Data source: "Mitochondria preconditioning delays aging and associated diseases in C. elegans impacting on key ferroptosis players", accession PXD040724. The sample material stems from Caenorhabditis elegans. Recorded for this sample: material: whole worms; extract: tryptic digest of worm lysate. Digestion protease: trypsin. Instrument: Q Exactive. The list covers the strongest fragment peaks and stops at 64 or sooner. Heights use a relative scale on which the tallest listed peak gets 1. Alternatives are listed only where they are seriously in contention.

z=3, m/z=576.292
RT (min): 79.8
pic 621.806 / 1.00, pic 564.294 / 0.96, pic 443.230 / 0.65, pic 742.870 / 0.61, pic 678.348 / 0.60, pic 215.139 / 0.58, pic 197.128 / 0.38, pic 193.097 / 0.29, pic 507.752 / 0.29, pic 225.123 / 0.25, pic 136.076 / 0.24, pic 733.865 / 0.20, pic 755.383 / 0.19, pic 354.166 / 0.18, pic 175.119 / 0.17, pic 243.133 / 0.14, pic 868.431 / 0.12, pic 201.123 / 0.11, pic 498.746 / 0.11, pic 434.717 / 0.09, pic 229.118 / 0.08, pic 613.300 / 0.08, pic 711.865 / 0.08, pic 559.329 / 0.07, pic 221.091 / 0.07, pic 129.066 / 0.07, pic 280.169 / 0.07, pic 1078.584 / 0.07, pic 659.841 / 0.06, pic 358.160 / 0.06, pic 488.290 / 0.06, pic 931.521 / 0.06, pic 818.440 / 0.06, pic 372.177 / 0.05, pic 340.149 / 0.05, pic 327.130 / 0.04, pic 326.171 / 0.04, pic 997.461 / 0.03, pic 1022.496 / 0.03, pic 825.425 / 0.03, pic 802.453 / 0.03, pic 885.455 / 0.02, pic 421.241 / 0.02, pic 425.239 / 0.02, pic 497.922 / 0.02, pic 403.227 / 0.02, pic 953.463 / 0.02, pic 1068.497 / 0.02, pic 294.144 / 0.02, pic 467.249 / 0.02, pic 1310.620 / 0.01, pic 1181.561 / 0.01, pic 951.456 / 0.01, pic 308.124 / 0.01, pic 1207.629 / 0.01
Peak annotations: y1 175.119; internal LD-CO 201.123; a2 215.139; b2-H2O 225.123; internal LD 229.118; b2 243.133; y4++ 280.169; internal PND 327.130; internal ELD-H2O 340.149; b3-H2O 354.166; internal ELD 358.160; b3 372.177; y3 403.227; y7-NH3++ 434.717; y7++ 443.230; b4-H2O 467.249; y8-H2O++ 498.746; y8++ 507.752; y4 559.329; y9++ 564.294; y10++ 621.806; y11++ 678.348; y12-H2O++ 733.865; y12++ 742.870; y7-NH3 868.431; y7 885.455; y8-NH3 997.461
Putative IDs:
1. EIELDIEPNDRVER 0.99
PTMs: none
Elemental formula: C72H119N21O28
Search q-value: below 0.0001
Protein's organism: Caenorhabditis elegans
Neutral mass: 1725.854 Da
Residues the ladder does not order: E1-I2, P8-D10, V12-E13
Probable second peptide in the scan: GYSSQEFIDKSPMLK/3 at m/z 577.29, with b2 221.091; b3 308.124; y4 488.290; y7 818.440; y8 931.521